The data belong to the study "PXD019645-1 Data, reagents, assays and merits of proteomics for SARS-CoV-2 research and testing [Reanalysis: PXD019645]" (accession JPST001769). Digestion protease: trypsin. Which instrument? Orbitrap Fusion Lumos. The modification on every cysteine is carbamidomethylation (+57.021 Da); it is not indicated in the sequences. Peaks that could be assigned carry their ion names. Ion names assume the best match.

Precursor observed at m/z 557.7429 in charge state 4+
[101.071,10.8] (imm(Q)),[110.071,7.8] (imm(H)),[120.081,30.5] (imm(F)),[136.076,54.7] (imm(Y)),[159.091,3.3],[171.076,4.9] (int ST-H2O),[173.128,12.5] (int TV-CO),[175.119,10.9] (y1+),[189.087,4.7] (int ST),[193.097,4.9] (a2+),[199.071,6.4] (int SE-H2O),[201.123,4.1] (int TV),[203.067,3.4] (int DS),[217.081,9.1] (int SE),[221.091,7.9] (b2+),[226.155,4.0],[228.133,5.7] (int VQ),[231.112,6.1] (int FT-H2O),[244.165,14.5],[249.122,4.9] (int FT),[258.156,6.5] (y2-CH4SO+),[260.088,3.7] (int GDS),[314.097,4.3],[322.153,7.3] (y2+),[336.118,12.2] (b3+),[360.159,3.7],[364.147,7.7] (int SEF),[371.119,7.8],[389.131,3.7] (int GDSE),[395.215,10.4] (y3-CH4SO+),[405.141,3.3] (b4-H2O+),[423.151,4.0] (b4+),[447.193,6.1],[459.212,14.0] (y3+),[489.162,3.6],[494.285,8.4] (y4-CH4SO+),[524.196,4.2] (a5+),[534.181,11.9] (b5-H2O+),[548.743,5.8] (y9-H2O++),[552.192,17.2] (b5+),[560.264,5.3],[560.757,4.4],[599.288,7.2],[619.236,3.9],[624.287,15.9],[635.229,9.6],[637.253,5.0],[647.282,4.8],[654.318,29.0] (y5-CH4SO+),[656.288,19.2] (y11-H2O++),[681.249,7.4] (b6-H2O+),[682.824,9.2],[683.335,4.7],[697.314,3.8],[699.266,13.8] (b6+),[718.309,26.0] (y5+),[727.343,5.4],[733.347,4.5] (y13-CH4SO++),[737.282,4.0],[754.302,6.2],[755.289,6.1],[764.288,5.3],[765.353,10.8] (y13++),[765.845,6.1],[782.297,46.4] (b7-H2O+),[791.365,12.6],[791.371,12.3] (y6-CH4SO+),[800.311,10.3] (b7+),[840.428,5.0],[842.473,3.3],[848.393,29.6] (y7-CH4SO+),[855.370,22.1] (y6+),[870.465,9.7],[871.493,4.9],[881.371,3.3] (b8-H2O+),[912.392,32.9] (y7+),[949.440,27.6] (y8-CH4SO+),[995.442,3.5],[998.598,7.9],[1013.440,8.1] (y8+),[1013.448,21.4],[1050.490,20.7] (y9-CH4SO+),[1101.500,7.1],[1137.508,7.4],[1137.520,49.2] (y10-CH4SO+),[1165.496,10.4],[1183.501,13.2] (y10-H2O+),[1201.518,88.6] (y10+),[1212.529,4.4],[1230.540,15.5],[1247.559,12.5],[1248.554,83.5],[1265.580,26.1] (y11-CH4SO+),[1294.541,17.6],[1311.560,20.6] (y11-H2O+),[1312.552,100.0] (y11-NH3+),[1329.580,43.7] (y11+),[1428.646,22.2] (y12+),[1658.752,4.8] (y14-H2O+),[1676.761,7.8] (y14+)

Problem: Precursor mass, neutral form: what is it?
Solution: Applying (m/z − 1.00728) × 4 yields 2226.942 Da.

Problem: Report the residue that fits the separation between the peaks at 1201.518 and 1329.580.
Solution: Between the peaks lies a gap of 128.062, matching glutamine (Q), for which the residue mass is 128.059.

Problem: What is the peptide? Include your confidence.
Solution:
- YGDSEFTVQSTTGHCVHM[Oxidation]R (99%)

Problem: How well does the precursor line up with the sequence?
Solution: theoretical_mz=557.7428; error=+0.1 ppm.

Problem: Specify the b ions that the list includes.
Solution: b2, b3, b4, b5, b6 and b7.